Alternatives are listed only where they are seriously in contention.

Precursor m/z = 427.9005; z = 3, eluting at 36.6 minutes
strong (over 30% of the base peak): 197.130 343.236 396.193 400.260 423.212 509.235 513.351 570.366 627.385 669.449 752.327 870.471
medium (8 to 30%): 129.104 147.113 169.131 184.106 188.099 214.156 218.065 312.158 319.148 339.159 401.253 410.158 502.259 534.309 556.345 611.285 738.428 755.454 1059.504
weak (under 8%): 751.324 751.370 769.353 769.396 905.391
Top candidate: NTPVDQGGIGPVK - near certain, 99%
Mods: none | Chemical formula: C55H92N16O19 | Monoisotopic mass: 1280.6725 Da | Residues the ladder does not order: N1-V4, P11-V12
Matched peaks:
m/z 129.104: y1-H2O
m/z 147.113: y1
m/z 169.131: int PV-CO
m/z 188.099: a2
m/z 197.130: int PV
m/z 312.158: int PVD
m/z 343.236: y3
m/z 400.260: y4
m/z 509.235: b5-H2O
m/z 513.351: y5
m/z 570.366: y6
m/z 627.385: y7
m/z 738.428: y8-NH3
m/z 752.327: b8-NH3
m/z 755.454: y8
m/z 769.353: b8
m/z 870.471: y9

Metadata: The digestion used trypsin.